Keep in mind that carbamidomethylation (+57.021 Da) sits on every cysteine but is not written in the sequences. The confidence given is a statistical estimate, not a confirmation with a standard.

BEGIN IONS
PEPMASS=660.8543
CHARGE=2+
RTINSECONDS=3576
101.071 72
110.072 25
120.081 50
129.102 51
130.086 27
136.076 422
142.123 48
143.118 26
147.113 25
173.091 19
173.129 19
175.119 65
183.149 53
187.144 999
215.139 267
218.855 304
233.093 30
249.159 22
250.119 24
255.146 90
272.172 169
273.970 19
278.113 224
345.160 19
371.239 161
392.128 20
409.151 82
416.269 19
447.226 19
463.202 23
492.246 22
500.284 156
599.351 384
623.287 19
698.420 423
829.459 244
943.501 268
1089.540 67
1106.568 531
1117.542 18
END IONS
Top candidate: TIYNMVVEVPR
Estimated probability: 99%
Elemental formula: C59H97N15O17S
Error: +2.5 ppm
Intensity explained: 84%
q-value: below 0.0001
Order taken from the database: T1-I2
Ion assignments:
- immonium Y, 136.076
- y1, 175.119
- a2, 187.144
- b2, 215.139
- YN-CO internal, 250.119
- y2-NH3, 255.146
- y2, 272.172
- YN internal, 278.113
- NMV internal, 345.160
- y3, 371.239
- YNM internal, 409.151
- b4, 492.246
- y4, 500.284
- y5, 599.351
- b5, 623.287
- y6, 698.420
- y7, 829.459
- y8, 943.501
- y9-NH3, 1089.540
- y9, 1106.568

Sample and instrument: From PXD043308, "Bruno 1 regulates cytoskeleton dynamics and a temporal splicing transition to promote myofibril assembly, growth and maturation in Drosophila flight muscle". The biological material was derived from Drosophila melanogaster. The study examines how the CELF family RNA-binding protein Bruno 1 (Bru1) controls myofibril assembly, growth and maturation and a developmental splicing transition in Drosophila indirect flight muscle. Whole-proteome label-free mass spectrometry compared control (w1118) and bru1 mutant (bru1M2) flight muscle at 72 h after puparium formation and in 1-day adults, with 4 biological replicates per genotype, alongside mRNA-Seq. The sample: material: flight muscle. Proteins were digested with trypsin. The fragmentation method was HCD, and the measurements were made on Q Exactive HF.